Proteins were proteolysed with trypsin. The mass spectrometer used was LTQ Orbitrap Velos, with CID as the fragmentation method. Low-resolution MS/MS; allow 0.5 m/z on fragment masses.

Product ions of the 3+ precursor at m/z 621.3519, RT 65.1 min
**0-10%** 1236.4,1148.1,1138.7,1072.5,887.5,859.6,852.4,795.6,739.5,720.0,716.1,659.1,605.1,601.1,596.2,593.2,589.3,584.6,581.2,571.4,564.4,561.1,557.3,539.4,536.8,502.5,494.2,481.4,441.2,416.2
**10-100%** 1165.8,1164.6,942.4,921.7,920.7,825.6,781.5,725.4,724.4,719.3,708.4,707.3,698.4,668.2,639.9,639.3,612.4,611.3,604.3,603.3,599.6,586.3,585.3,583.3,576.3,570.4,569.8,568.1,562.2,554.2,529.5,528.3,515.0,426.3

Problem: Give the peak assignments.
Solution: b(4) = 426.3, y(5) = 528.3, y(5) M+1 = 529.5, b(5) = 539.4, y(11)^2 = 569.8, b(11)^2 = 583.3, y(6) = 585.3, y(6) M+1 = 586.3, b(6) = 596.2, b(12)^2 = 639.3, b(13)^2 = 668.2, y(7) = 698.4, b(7)-17 or b(14)-18^2 = 707.3, y(14)^2 = 719.3, b(7) = 724.4, y(16)^2 = 825.6, y(9) = 942.4, y(11) = 1138.7, b(11) = 1164.6, b(11) M+1 = 1165.8

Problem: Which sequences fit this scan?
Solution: VLNVLGQPVDELGPVNAK
Certainty: 99%

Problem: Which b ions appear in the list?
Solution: b4, b5, b6, b7, b11, b12 and b13.

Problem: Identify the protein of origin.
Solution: ATP synthase subunit beta (atpD, A0A4Q0T3S7, Granulicella sibirica), residues 96 to 113.